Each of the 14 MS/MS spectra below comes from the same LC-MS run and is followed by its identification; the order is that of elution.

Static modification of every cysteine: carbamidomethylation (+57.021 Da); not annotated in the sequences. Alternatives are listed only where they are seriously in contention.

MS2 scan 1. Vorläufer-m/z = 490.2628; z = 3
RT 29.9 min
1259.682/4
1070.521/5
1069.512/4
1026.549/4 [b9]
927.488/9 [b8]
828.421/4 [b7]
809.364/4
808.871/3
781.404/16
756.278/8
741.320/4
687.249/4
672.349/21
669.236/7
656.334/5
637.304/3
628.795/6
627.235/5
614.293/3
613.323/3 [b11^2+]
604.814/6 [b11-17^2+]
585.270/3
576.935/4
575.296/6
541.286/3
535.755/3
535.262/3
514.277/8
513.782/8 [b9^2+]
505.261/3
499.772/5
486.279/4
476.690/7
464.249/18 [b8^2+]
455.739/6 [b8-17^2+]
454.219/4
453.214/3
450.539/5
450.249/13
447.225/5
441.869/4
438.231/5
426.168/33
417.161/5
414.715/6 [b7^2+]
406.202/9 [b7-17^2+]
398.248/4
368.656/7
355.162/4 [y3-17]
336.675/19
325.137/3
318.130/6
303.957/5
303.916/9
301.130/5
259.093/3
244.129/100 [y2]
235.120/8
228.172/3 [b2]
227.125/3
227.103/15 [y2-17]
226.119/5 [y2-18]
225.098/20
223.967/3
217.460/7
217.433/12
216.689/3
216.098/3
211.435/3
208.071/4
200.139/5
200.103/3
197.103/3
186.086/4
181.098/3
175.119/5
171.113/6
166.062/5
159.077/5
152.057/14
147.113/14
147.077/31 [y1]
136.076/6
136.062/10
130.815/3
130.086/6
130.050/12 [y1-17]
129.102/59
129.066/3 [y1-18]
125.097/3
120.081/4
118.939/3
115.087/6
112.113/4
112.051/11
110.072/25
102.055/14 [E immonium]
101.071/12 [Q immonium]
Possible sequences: {"KVKDENNVVAQPQ": "confident, 99%"}
Calculated mass: 1467.7682 Da; Neutral mass: 1467.767 Da; Order taken from the database: K1-V2, K3-N7, A10-Q11

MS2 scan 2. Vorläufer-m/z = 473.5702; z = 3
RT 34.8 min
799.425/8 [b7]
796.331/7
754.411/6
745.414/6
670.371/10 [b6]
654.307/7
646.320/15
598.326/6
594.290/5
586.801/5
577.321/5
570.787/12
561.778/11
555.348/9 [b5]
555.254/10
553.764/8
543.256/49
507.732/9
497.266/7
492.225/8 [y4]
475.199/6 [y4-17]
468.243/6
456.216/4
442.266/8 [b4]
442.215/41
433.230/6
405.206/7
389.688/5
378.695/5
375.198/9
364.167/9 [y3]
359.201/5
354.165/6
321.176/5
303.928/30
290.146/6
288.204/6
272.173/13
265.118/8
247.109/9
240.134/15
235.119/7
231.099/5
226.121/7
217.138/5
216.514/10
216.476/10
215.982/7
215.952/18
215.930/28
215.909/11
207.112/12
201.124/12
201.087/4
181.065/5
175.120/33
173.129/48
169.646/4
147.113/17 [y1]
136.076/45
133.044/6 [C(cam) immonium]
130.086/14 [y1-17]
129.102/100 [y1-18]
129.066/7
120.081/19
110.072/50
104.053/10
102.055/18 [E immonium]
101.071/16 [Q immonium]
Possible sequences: {"KAIEIDEQQGCK": "fairly confident, 90%"}
Calculated mass: 1417.6871 Da; Neutral mass: 1417.689 Da; Order taken from the database: K1-E4, G10-C11

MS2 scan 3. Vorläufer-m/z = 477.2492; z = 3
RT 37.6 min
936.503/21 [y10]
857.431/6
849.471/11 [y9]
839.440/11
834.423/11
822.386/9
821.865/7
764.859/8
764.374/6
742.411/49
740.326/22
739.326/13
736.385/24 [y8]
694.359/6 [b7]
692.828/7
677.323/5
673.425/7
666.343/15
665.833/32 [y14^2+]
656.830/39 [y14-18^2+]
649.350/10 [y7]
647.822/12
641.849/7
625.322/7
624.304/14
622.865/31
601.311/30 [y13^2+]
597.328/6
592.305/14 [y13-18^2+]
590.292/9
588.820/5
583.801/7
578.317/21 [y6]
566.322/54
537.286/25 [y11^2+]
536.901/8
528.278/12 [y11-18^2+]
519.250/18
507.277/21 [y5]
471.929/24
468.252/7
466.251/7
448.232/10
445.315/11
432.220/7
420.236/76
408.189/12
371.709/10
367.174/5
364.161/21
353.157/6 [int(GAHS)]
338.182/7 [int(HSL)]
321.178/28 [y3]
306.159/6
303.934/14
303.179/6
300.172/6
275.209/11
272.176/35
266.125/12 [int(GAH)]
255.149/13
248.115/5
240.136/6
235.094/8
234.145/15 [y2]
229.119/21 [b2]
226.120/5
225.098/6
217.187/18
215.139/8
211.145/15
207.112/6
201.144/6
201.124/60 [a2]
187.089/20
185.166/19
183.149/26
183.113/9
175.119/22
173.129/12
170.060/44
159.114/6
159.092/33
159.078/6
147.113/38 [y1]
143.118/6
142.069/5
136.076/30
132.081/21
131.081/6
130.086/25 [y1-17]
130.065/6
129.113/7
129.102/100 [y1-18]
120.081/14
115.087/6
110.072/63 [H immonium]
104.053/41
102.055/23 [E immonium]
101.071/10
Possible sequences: {"VEGAHSLSAASVSSK": "confident, 99%"}
Calculated mass: 1428.7209 Da; Neutral mass: 1428.726 Da; Order taken from the database: G3-A4, S11-V12

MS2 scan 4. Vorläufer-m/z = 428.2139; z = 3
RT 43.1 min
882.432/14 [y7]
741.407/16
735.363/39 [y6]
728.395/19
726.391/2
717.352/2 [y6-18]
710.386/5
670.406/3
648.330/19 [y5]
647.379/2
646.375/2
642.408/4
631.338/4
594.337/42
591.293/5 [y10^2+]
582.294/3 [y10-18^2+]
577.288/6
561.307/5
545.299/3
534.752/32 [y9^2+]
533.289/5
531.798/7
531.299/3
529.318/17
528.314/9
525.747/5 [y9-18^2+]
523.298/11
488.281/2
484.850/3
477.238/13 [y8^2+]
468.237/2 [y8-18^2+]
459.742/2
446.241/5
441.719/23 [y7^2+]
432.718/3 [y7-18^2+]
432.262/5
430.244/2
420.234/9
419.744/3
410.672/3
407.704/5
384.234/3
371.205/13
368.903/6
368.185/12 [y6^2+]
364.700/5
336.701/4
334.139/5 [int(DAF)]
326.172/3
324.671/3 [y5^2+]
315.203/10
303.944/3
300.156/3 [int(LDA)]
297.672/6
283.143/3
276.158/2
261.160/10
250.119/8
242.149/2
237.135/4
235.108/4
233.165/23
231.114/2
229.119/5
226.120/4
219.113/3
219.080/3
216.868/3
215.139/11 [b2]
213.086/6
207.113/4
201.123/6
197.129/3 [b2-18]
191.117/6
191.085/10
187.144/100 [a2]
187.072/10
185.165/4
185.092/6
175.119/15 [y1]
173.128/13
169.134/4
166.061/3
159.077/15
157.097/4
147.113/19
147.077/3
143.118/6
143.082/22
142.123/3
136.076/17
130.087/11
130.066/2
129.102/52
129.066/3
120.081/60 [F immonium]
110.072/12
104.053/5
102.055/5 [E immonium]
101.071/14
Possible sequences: {"TLDAFSSEKER": "confident, 99%"}
Calculated mass: 1281.6201 Da; Neutral mass: 1281.620 Da; Order taken from the database: S7-E10

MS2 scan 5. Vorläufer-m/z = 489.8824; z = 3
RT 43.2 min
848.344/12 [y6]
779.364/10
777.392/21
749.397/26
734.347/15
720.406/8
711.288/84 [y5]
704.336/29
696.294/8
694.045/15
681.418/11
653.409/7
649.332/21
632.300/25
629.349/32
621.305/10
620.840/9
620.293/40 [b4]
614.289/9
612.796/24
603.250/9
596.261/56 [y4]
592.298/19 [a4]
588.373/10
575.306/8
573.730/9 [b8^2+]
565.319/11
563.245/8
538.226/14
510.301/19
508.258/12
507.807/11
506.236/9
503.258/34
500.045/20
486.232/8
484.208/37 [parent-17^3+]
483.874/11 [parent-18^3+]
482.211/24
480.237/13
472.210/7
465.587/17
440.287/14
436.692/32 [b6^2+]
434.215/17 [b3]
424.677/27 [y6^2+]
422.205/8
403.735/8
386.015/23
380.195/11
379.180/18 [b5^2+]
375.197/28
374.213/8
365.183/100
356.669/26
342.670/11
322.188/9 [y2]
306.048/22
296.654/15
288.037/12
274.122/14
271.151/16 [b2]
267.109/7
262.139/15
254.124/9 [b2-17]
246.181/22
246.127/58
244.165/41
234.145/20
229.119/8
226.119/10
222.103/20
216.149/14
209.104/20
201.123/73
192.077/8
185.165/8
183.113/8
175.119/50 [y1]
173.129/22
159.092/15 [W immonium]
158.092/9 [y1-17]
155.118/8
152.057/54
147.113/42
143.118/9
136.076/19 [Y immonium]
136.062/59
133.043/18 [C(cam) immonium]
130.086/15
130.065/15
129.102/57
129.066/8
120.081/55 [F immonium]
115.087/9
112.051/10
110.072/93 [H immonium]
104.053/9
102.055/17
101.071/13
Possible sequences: {"NRYWHDNCFR": "confident, 99%"}
Calculated mass: 1466.6262 Da; Neutral mass: 1466.625 Da; Order taken from the database: N1-R2, N7-C8

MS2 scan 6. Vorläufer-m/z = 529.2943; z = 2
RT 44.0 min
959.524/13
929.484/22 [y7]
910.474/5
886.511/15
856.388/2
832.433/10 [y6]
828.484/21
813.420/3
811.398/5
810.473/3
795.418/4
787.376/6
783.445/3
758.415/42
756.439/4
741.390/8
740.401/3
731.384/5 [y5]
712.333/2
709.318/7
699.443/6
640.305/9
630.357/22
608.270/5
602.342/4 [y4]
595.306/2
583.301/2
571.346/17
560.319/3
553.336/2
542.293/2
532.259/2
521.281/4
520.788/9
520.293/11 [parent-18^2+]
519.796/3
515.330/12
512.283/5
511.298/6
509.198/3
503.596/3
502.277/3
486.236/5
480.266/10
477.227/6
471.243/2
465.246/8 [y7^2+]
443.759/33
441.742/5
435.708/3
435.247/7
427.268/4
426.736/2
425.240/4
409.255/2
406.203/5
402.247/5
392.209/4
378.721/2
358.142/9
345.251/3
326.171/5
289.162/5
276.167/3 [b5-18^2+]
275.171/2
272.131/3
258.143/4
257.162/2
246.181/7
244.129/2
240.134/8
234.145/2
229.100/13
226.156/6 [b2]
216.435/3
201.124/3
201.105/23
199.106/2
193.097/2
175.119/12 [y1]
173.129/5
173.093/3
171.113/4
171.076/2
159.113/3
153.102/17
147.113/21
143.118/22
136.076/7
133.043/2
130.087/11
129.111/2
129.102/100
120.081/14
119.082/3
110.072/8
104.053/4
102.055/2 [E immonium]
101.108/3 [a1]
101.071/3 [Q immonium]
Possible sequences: {"KPTEIQWR": "fairly confident, 90%"}
Calculated mass: 1056.5716 Da; Neutral mass: 1056.574 Da; Order taken from the database: I5-W7
Likely interfering peptide: GIKQDLINR (2+, m/z 528.81): b2 = 171.113, y2 = 289.162, y3 = 402.247, b4 = 427.268, y4 = 515.330, b5 = 542.293, y5 = 630.357, y6 = 758.415, y7 = 886.511

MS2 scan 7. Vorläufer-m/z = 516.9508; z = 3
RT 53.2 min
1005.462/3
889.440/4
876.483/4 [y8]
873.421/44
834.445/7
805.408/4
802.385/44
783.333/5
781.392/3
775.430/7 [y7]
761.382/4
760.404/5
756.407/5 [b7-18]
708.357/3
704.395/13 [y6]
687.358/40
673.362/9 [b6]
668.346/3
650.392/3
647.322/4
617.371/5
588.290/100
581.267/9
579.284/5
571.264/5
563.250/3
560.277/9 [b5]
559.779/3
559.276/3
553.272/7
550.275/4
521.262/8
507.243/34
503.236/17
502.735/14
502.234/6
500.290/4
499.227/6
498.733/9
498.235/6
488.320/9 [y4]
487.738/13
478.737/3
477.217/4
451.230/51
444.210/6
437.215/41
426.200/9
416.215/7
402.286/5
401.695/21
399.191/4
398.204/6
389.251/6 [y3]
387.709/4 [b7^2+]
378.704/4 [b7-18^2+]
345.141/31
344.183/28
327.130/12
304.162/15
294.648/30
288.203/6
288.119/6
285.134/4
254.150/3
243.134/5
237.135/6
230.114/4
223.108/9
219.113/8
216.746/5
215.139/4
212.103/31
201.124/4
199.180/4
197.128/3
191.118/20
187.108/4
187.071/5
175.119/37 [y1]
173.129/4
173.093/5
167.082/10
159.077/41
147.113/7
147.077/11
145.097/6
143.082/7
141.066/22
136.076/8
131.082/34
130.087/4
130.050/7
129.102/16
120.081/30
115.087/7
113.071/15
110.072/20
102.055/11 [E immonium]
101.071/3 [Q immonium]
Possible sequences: {"RTQSSLTASEVLTR": "fairly confident, 90%"}
Calculated mass: 1547.8267 Da; Neutral mass: 1547.831 Da; Order taken from the database: R1-S5, S9-E10, L12-T13

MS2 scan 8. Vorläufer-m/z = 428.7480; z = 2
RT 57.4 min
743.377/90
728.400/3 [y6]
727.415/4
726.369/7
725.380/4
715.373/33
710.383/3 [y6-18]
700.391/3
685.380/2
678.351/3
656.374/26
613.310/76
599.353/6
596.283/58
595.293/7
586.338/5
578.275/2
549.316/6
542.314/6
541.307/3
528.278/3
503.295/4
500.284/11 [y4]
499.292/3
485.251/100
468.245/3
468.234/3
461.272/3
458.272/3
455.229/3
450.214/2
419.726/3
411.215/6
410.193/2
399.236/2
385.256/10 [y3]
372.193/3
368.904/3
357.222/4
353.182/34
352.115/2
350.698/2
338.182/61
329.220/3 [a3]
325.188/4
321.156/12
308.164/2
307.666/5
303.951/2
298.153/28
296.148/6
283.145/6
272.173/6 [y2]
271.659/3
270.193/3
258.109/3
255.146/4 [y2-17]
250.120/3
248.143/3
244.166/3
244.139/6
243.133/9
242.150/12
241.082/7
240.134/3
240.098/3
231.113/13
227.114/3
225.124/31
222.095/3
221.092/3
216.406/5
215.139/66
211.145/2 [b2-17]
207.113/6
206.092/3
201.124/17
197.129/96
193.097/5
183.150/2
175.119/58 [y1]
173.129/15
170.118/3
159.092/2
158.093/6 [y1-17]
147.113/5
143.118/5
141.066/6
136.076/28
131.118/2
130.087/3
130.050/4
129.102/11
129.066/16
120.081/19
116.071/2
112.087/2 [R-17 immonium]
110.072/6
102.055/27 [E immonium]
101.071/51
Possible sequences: {"KVEDLPR": "fairly confident, 90%"}
Calculated mass: 855.4814 Da; Neutral mass: 855.481 Da; Order taken from the database: V2-E3

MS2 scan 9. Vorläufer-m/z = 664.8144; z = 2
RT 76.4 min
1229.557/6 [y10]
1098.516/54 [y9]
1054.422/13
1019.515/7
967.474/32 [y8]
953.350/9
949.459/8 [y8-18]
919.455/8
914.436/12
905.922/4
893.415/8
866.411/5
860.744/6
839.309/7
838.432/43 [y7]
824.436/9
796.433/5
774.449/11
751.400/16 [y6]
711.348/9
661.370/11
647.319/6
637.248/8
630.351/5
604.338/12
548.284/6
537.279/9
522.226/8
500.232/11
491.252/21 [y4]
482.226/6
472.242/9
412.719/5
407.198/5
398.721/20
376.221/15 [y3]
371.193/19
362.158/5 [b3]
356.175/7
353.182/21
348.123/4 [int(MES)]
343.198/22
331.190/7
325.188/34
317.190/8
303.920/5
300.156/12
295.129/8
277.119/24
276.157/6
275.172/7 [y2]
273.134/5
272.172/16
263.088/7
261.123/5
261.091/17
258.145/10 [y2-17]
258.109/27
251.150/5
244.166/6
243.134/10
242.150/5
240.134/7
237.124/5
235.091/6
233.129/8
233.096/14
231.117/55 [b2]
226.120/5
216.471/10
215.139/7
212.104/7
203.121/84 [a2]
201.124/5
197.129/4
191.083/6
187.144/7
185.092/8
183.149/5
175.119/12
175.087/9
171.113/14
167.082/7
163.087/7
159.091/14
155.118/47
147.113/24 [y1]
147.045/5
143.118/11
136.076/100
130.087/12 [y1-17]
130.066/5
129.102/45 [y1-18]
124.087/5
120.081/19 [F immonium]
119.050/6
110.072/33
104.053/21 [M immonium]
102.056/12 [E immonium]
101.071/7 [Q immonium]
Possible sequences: {"VMMESFIDTQK": "confident, 99%"}
Calculated mass: 1327.6152 Da; Neutral mass: 1327.614 Da; Order taken from the database: F6-I7

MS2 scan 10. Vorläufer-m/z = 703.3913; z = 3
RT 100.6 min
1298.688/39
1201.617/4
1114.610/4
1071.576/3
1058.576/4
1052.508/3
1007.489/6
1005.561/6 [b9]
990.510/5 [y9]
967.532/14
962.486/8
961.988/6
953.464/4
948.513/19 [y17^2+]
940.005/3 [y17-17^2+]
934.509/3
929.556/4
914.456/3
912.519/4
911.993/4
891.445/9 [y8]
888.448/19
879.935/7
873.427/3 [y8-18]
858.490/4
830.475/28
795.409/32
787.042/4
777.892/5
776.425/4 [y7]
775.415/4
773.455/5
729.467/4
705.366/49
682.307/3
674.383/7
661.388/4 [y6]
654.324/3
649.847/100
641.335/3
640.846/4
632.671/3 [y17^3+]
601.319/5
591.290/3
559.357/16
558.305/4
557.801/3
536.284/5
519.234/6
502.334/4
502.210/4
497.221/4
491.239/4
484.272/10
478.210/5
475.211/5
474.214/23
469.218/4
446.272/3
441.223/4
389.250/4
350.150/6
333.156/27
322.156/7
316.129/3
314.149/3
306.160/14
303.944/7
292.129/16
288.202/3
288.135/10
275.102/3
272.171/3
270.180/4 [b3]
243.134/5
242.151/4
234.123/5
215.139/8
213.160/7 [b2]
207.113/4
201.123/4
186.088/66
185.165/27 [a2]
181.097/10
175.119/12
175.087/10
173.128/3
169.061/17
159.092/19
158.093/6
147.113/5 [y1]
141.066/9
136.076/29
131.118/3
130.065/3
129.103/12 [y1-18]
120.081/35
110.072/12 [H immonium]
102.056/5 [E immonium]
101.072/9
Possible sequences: {"VIGIDHIKELVDDSITNVK": "fairly confident, 90%"}
Calculated mass: 2107.1525 Da; Neutral mass: 2107.152 Da; Order taken from the database: V1-I2, I4-E9, S14-V18
Likely interfering peptide: ANFWYQPSFHGVDLSALR (3+, m/z 703.35): y1 = 175.119, b2 = 186.088, y2 = 288.202, b3 = 333.156, y4 = 446.272, b4 = 519.234, y5 = 559.357, y6 = 674.383, y7 = 773.455, y8 = 830.475, y9 = 967.532, y12 = 1298.688

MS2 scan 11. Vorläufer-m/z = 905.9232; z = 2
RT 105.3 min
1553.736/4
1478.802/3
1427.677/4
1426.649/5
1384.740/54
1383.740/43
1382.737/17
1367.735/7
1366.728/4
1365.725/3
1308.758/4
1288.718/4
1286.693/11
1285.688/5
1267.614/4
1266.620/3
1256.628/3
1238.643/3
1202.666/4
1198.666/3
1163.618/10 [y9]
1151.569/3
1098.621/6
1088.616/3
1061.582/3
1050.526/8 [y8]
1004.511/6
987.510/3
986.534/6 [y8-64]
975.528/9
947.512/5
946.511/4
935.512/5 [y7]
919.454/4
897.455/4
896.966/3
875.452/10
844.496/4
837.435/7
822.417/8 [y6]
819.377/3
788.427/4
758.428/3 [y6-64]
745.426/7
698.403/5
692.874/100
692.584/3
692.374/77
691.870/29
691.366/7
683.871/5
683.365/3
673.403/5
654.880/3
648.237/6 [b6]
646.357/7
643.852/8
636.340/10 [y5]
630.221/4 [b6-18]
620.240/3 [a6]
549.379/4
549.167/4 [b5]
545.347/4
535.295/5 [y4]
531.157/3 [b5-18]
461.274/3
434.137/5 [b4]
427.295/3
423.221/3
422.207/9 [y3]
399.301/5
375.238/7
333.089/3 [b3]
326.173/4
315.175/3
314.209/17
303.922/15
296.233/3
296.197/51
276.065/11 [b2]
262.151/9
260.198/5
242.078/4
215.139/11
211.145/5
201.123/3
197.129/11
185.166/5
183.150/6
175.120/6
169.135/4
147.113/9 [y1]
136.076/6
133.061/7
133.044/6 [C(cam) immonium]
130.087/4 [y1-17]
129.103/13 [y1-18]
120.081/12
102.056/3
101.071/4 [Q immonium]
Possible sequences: {"DCGTDVLDLWTLM[+15.9949]QK": "fairly confident, 90%"}
Calculated mass: 1809.8277 Da; Neutral mass: 1809.832 Da; Order taken from the database: D1-C2, M13-Q14

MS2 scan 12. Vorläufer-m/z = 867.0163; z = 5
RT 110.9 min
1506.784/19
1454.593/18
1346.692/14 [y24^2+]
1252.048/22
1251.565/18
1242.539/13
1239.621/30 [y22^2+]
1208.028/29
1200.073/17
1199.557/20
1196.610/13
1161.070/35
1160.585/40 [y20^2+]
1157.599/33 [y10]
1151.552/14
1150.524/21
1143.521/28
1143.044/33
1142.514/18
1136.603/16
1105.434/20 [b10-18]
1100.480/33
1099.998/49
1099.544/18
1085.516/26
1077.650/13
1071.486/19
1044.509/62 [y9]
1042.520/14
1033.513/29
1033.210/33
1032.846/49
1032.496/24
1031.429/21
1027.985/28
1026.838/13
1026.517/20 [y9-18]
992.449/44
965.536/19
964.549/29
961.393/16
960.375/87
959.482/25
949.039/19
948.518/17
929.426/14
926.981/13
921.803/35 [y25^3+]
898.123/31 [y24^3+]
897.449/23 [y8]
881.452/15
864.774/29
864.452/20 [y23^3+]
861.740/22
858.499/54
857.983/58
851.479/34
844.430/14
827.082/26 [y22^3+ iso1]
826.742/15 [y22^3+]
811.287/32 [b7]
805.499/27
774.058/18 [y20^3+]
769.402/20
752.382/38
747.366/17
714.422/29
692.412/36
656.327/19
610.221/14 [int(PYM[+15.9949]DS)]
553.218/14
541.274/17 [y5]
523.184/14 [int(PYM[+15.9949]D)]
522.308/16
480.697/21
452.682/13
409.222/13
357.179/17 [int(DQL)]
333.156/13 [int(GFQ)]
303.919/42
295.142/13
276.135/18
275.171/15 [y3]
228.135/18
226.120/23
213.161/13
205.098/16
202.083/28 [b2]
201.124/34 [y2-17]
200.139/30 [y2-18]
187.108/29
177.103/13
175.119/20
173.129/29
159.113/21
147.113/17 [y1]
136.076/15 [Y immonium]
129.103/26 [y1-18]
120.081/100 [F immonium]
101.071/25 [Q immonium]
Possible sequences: {"SNPYM[+15.9949]DSPQSIGFQATISAPHMHAYALELLFDQLHEGAK": "fairly confident, 90%"}
Calculated mass: 4330.0463 Da; Neutral mass: 4330.045 Da; Order taken from the database: S1-N2, P3-S7, P8-Q14, S18-A19, P20-L29, D32-L34, H35-E36, G37-A38

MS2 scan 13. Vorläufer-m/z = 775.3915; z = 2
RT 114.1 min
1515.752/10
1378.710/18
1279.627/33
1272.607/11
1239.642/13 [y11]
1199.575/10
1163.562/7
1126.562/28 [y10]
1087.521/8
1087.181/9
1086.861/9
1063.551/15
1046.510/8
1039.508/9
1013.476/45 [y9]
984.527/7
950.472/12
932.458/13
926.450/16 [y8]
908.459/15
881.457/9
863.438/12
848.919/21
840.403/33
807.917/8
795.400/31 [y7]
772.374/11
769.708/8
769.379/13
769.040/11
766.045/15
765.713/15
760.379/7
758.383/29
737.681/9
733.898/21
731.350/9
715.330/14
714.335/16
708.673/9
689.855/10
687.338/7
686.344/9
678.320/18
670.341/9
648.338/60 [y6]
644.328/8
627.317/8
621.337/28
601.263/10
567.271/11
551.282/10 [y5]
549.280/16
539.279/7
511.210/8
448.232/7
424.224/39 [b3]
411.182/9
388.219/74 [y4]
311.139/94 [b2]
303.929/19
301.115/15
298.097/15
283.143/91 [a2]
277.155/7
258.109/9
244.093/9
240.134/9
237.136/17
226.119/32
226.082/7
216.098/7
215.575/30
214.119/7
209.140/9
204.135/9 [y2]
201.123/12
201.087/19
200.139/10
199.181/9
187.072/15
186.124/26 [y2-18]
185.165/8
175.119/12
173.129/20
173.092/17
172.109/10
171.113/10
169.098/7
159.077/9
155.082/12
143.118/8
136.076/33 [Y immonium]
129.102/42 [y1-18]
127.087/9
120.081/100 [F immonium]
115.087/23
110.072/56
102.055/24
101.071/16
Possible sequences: {"FYLLSMFPYPSGK": "confident, 99%"}
Calculated mass: 1548.7687 Da; Neutral mass: 1548.768 Da; Order taken from the database: F1-Y2, P10-S11, G12-K13

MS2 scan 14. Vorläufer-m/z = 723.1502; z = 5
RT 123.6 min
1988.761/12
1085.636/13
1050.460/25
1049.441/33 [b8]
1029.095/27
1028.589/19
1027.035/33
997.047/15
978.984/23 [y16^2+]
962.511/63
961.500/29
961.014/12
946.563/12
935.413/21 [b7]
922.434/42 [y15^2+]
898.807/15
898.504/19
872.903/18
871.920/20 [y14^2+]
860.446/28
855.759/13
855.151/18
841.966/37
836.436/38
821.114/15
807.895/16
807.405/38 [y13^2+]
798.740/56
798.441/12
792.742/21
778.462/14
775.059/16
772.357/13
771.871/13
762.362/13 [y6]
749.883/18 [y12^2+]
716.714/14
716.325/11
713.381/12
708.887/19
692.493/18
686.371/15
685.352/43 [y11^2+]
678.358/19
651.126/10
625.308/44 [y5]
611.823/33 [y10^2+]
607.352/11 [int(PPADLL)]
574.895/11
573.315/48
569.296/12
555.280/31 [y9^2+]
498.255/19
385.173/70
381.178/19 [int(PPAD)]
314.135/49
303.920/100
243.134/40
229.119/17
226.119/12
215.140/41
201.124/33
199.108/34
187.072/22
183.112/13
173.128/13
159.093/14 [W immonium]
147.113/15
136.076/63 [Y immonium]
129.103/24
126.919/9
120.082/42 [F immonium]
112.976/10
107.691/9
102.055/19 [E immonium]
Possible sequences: {"DRWYQADNPPADLLLTEDEFLSFLHPEHSR": "fairly confident, 90%"}
Calculated mass: 3610.7117 Da; Neutral mass: 3610.715 Da; Order taken from the database: D1-D7, P9-L14, S22-L24, P26-R30

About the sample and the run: Sample source (organism): Mus musculus. The sample: genotype: wild type; health: healthy. Proteins were cut into peptides with trypsin. The peptide ions were fragmented by HCD; the mass spectrometer was Q Exactive HF-X.